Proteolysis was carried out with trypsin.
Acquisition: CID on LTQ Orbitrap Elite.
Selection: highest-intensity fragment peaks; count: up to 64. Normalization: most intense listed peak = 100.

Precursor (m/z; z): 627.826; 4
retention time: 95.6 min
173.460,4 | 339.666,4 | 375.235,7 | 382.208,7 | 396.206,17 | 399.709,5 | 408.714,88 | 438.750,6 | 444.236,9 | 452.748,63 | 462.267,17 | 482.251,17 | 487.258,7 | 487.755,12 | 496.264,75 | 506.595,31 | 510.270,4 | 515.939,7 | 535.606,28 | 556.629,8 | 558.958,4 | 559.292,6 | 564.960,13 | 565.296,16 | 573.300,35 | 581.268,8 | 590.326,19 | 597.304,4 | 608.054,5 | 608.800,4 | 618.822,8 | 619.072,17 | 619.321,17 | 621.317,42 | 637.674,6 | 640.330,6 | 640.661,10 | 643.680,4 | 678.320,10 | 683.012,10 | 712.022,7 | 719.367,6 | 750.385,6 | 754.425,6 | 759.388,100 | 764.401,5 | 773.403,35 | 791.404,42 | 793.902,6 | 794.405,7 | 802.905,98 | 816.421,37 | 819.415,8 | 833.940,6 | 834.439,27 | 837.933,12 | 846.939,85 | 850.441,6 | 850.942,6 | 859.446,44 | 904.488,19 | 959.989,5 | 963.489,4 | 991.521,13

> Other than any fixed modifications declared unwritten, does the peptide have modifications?
No, none.

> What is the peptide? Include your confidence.
LHSQDPLLSPERTAFPEQSLSR, probability 99%

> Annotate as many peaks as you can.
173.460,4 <?> | 339.666,4 <b(6)²⁺> | 375.235,7 <y(3)> | 382.208,7 <?> | 396.206,17 <b(7)²⁺> | 399.709,5 <y(7)-H2O²⁺> | 408.714,88 <y(7)²⁺> | 438.750,6 <?> | 444.236,9 <b(8)-NH3²⁺> | 452.748,63 <b(8)²⁺> | 462.267,17 <y(4)> | 482.251,17 <y(8)²⁺> | 487.258,7 <b(9)-H2O²⁺> | 487.755,12 <b(9)-NH3²⁺> | 496.264,75 <b(9)²⁺> | 506.595,31 <y(13)³⁺> | 510.270,4 <?> | 515.939,7 <b(14)³⁺> | 535.606,28 <y(14)³⁺> | 556.629,8 <?> | 558.958,4 <?> | 559.292,6 <?> | 564.960,13 <b(15)³⁺> | 565.296,16 <b(15)³⁺ iso1> | 573.300,35 <y(15)³⁺> | 581.268,8 <b(5)> | 590.326,19 <y(5)> | 597.304,4 <?> | 608.054,5 <?> | 608.800,4 <?> | 618.822,8 <?> | 619.072,17 <?> | 619.321,17 <?> | 621.317,42 <?> | 637.674,6 <?> | 640.330,6 <b(17)³⁺> | 640.661,10 <b(17)³⁺ iso1> | 643.680,4 <?> | 678.320,10 <b(6)> | 683.012,10 <b(18)³⁺> | 712.022,7 <b(19)³⁺> | 719.367,6 <y(6)> | 750.385,6 <y(13)-H2O²⁺> | 754.425,6 <?> | 759.388,100 <y(13)²⁺> | 764.401,5 <b(14)-H2O²⁺> | 773.403,35 <b(14)²⁺> | 791.404,42 <b(7)> | 793.902,6 <y(14)-H2O²⁺> | 794.405,7 <y(14)-H2O²⁺ iso1> | 802.905,98 <y(14)²⁺> | 816.421,37 <y(7)> | 819.415,8 <?> | 833.940,6 <?> | 834.439,27 <?> | 837.933,12 <b(15)-H2O²⁺> | 846.939,85 <b(15)²⁺> | 850.441,6 <y(15)-H2O²⁺> | 850.942,6 <y(15)-H2O²⁺ iso1> | 859.446,44 <y(15)²⁺> | 904.488,19 <b(8)> | 959.989,5 <b(17)²⁺> | 963.489,4 <y(8)> | 991.521,13 <b(9)>

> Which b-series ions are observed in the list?
b5, b6, b7, b8, b9, b14, b15, b17, b18 and b19.

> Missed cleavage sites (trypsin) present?
1, on the C-terminal side of R12.

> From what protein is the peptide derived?
Protein shisa-6 (Shisa6, Q3UH99), residues 426 to 447.